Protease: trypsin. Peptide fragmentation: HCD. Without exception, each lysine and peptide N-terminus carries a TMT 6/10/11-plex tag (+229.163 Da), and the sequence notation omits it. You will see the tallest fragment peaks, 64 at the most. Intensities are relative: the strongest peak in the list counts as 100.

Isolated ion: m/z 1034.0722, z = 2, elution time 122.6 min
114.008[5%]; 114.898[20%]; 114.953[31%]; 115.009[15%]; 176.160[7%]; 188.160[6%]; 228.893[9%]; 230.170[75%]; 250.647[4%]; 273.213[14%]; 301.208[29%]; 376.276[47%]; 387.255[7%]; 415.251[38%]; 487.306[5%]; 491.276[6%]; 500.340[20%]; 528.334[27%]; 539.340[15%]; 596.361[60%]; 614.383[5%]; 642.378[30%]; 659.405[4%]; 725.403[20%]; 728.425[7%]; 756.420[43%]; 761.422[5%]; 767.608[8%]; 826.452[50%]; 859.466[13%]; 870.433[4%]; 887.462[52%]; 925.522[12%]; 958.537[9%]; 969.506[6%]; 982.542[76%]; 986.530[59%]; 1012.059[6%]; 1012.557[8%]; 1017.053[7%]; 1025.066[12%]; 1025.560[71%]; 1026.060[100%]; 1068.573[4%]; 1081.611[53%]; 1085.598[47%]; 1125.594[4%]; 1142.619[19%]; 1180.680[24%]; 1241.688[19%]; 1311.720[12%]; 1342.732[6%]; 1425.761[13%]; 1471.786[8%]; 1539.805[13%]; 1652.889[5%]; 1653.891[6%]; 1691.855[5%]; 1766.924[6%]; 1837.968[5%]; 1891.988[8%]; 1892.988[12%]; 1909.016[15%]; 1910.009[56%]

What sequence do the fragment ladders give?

The 2+ precursor ion, m/z 1034.0722, has neutral mass 2066.130 Da.

y-ion series, C-terminus onward, starting at 19.018 (water plus a proton):
y1 376.276: +357.258 = K(+229.16)
y2 539.340: +163.064 = Y
y3 596.361: +57.021 = G
y4 725.403: +129.042 = E
y5 826.452: +101.049 = T
y6 925.522: +99.070 = V
y7 982.542: +57.020 = G
y8 1081.611: +99.069 = V
y9 1180.680: +99.069 = V
y10 1311.720: +131.040 = M
y11 1425.761: +114.041 = N
y12 1539.805: +114.044 = N
y13 1652.889: +113.084 = L/I
y14 1766.924: +114.035 = N
From the final y ion to the whole peptide (MH+): 300.21 = A with the terminal +229.16

From the N-terminus, the b series, with one proton (1.007) as its origin:
b1 301.208: +300.201 = A with the terminal +229.16
b2 415.251: +114.043 = N
b3 528.334: +113.083 = L/I
b4 642.378: +114.044 = N
b5 756.420: +114.042 = N
b6 887.462: +131.042 = M
b7 986.530: +99.068 = V
b8 1085.598: +99.068 = V
b9 1142.619: +57.021 = G
b10 1241.688: +99.069 = V
b11 1342.732: +101.044 = T
b12 1471.786: +129.054 = E
b14 1691.855: +220.069 = a gap consistent with G + Y
Beyond the last b ion, up to the whole peptide (MH+, less water): 357.27 = K(+229.16)

Result: ANLNNMVVGVTEGYK, 2066.124 Da (calculated). These steps cannot tell L from I.

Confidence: high
Matched peaks:
  376.28 y1
  539.34 y2
  596.36 y3
  725.40 y4
  826.45 y5
  925.52 y6
  982.54 y7
  1081.61 y8
  1180.68 y9
  1311.72 y10
  1425.76 y11
  1539.81 y12
  1652.89 y13
  1766.92 y14
  301.21 b1
  415.25 b2
  528.33 b3
  642.38 b4
  756.42 b5
  887.46 b6
  986.53 b7
  1085.60 b8
  1142.62 b9
  1241.69 b10
  1342.73 b11
  1471.79 b12
  1691.86 b14
  870.43 b6-NH3
  969.51 b7-NH3
  1068.57 b8-NH3
  1125.59 b9-NH3
  273.21 a1
  387.26 a2
  500.34 a3
  614.38 a4
  728.43 a5
  859.47 a6
  958.54 a7
  1025.07 prec-H2O 2+
  1025.56 prec-NH3 2+
  230.17 cleaved tag
  1026.06 prec-NH3 2+ isotope
  1653.89 y13 isotope